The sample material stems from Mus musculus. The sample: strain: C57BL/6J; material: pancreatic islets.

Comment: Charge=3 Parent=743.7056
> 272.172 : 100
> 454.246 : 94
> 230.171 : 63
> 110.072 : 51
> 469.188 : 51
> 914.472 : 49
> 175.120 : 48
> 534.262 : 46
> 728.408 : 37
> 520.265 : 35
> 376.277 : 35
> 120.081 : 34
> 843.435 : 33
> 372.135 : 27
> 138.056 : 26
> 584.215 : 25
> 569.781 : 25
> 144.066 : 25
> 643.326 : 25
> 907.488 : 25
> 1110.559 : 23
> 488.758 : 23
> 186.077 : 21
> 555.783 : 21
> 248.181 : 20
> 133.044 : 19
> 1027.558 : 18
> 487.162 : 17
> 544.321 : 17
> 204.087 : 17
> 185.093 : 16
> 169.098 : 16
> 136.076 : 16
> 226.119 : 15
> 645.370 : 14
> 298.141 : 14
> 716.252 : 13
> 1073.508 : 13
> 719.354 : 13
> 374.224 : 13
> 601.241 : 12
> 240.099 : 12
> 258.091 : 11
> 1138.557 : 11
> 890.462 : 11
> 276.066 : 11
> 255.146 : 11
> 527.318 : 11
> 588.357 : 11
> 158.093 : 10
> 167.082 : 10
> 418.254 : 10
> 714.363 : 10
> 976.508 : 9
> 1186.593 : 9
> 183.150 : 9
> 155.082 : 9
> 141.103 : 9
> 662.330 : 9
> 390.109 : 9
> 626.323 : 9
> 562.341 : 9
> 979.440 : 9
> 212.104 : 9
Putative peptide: (+229.16)-RGTFTDC(+57.02)ALAN(+0.98)M(+15.99)TQQIR
Confidence in the match: 0.95
Modifications: a TMT 6/10/11-plex tag on the N-terminus, carbamidomethylation on C7, deamidation on N11 and oxidation on M12
Molecular formula: C89[13C]4H154N27[15N]O31S2
Monoisotopic mass: 2228.0881 Da
Mass error: +3.1 ppm
Bond coverage: 7 of 16
Organism: Mus musculus
Identified fragments: imm(F) (120.08) | imm(C(cam)) (133.04) | y1-NH3 (158.09) | y1 (175.12) | intact tag (230.17) | b6²⁺ (454.25) | b3-NH3 (527.32) | b7²⁺ (534.26) | b8²⁺ (569.78) | b9²⁺ (626.32) | y5 (645.37) | b11²⁺ (719.35) | y6-CH4SO (728.41) | y7-CH4SO (843.44) | b6-NH3 (890.46) | b6 (907.49) | y8-CH4SO (914.47) | y9-CH4SO (1027.56) | a8 (1110.56) | b8 (1138.56)